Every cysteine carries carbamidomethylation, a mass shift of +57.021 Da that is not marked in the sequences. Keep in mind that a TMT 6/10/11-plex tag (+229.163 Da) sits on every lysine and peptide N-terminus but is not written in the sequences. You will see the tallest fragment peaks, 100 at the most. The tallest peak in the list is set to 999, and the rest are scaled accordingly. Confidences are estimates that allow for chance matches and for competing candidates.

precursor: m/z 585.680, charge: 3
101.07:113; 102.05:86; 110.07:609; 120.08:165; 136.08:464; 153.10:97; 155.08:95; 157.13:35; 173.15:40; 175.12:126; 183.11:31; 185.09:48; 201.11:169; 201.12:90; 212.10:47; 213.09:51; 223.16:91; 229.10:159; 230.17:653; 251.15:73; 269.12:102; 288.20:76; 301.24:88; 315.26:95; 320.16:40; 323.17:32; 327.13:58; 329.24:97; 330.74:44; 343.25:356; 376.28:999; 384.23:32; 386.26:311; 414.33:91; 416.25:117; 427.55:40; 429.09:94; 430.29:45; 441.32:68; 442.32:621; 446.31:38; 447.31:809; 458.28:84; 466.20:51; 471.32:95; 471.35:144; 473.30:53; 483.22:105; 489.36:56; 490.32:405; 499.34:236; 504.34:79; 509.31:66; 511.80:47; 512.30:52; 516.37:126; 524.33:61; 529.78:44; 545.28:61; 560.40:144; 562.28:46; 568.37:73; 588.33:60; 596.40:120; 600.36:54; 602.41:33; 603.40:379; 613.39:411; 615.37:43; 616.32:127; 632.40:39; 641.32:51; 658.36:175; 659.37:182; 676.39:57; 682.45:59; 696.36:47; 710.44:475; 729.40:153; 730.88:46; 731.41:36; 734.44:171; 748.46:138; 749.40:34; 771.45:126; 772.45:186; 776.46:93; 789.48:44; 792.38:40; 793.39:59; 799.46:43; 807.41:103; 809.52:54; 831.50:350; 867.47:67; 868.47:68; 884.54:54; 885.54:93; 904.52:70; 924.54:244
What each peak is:
y1 +K	376.28
y2 +N	490.32
y3 +L	603.40
y4 +M	734.44
y5 +P	831.50
y5²⁺	416.25
b1 +L	343.25
b2 +V	442.32
b4 +PG	596.40
b5 +N	710.44
b7 +VD	924.54
y2-NH3	473.30
a1	315.26
a2	414.33
internal-PGN	269.12
internal-PGNVD	483.22
tag ion	230.17
Assignment: LVPGNVDPMLNK (confidence 0.99)
Mods: only the fixed ones | Calculated mass: 1754.0166 Da | Bonds covered: 9 of 11 | Source protein: CMP-N-acetylneuraminate-beta-galactosamide-alpha-2,3-sialyltransferase 1 (St3gal1, Q6H8N0) | Protein's organism: Rattus norvegicus | Precursor neutral mass: 1754.018 Da | Residues the ladder does not order: P3-G4, V6-D7

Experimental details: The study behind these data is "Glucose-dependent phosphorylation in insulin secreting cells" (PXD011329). Source species: Rattus norvegicus. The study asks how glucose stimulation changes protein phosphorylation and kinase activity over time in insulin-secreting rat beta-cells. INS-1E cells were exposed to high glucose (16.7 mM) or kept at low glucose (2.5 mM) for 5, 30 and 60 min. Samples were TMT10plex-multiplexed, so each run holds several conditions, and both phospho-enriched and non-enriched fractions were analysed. The proteins underwent trypsin digestion. Instrument = LTQ Orbitrap Elite.